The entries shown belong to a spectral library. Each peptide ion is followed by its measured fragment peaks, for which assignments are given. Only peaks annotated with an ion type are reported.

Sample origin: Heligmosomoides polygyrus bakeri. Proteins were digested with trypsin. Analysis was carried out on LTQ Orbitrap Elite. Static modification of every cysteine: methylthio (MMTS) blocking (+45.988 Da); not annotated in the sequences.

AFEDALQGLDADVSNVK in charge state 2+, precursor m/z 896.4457
BEGIN PEAKS
120.080  23.9 immonium F
147.112  13.8 y1
191.118  23.7 a2
219.113  23.6 b2
316.113  13.8 EDA internal
348.157  8.6 b3
392.143  11.6 FED internal
447.257  21.8 y4
463.183  20.7 b4
506.224  14.9 a5
534.220  38.3 b5
546.324  11.1 y5
647.302  20.4 b6
847.415  37.1 y8
1017.521  100.0 y10
1128.553  34.9 y11-NH3
1145.581  51.7 y11
1258.666  36.0 y12
END PEAKS
Estimated probability: 99%

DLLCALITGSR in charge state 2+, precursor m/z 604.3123
BEGIN PEAKS
175.117  4.8 y1
201.123  92.0 a2
221.041  2.1 CA internal
229.118  95.3 b2
235.093  8.1 LC-CO internal
263.090  7.3 LC internal
302.146  1.4 y3-NH3
314.208  1.2 a3
319.173  14.7 y3
324.192  1.6 b3-H2O
334.125  11.7 LCA internal
342.203  27.3 b3
420.220  33.3 y4
447.210  4.8 LLCA internal
533.304  42.3 y5
544.226  1.4 b5-H2O
562.238  9.7 b5
646.390  35.7 y6
675.320  3.1 b6
717.426  44.5 y7
848.412  1.9 y8-H2O
866.422  100.0 y8
979.507  31.6 y9
END PEAKS
Estimated probability: 99%

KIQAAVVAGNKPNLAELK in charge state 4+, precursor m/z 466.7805
BEGIN PEAKS
147.111  10.4 y1
243.133  8.1 EL internal
256.663  4.6 b5(2+)
260.197  16.3 y2
271.139  6.8 QAA internal
389.240  3.5 y3
441.282  14.4 b4
456.780  6.3 y8(2+)
460.277  4.8 y4
484.327  4.6 a5
512.320  41.4 b5
513.801  4.6 y9(2+)
525.267  5.0 PNLAE internal
533.799  4.9 y10-NH3(2+)
542.312  44.8 y10(2+)
569.318  6.2 y11-NH3(2+)
577.831  100.0 y11(2+)
583.391  8.0 a6
611.388  61.6 b6
627.365  34.3 y12(2+)
676.898  3.5 y13(2+)
710.457  10.4 b7
784.457  54.1 y7
912.552  3.8 y8
END PEAKS
Estimated probability: 99%

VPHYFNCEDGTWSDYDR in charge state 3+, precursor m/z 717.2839
BEGIN PEAKS
102.054  8.5 immonium E
159.090  64.4 immonium W
175.118  17.7 y1
235.118  7.4 PH internal
301.130  6.0 HY internal
334.187  9.0 b3
412.664  23.9 y6-NH3(2+)
421.177  9.4 y6(2+)
453.209  24.1 y3
491.207  5.9 y8-H2O(2+)
497.251  6.5 b4
568.237  25.7 y4
576.219  6.0 b9(2+)
644.318  6.7 b5
655.268  100.0 y5
758.362  11.3 b6
841.348  62.5 y6
942.395  7.9 y7
999.417  14.2 y8
1036.399  7.0 b8
1096.425  6.4 y9-H2O
1114.442  14.1 y9
1151.427  5.8 b9
1208.444  10.1 b10
1291.486  10.4 b11-H2O
1309.497  10.6 b11
END PEAKS
Estimated probability: 99%

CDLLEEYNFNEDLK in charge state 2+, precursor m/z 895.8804
BEGIN PEAKS
227.174  8.1 LL internal
243.133  11.9 LE internal
260.196  9.2 y2
265.031  32.9 b2
350.120  12.3 a3
375.220  9.7 y3
378.115  100.0 b3
491.199  15.2 b4
504.260  8.1 y4
765.378  17.9 y6
879.420  30.9 y7
1042.483  42.7 y8
1171.522  48.0 y9
1282.552  13.4 y10-H2O
1300.566  65.6 y10
1413.651  19.6 y11
END PEAKS
Estimated probability: 99%